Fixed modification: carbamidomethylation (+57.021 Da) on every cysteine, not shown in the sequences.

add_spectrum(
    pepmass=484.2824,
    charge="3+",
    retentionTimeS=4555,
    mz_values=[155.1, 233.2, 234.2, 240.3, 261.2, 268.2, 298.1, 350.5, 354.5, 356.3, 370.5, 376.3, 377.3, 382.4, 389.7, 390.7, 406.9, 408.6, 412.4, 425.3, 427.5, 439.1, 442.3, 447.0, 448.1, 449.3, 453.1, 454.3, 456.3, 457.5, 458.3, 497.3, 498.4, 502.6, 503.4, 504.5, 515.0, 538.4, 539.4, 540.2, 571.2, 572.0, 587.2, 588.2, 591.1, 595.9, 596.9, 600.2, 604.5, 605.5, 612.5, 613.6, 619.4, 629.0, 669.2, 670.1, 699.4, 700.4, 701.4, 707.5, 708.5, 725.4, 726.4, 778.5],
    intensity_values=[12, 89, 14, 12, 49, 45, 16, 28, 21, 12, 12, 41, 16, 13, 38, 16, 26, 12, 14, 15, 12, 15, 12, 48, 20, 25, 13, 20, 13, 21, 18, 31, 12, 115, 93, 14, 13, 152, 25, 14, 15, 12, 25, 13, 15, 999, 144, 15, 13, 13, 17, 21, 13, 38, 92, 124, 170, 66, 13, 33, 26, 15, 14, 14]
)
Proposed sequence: LFDAPEAPLPSR(+6)K(+4) 99%
Mass error: +2.0 ppm | Intensity explained: 54% | Backbone bonds with an ion: 7 of 12 | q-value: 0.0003 | Protein match: Serine/threonine-protein kinase mTOR (MTOR, P42345) | Position in protein: 1121-1133
Fragment ions: 595.9: y11^2+; 538.4: y10^2+; 502.6: y9^2+; 669.2: y12^2+; 233.2: a2; 261.2: b2; 376.3: b3; 389.7: y7^2+; 707.5: y6; 497.3: y4; 354.5: y6^2+; 498.4: y4 isotope

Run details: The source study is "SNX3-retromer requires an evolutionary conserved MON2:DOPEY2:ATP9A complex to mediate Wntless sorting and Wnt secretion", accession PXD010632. Organism: Homo sapiens. enzyme=trypsin. Which instrument and fragmentation? LTQ Orbitrap Velos and CID. Fragment masses are of low resolution, good to about 0.5 m/z.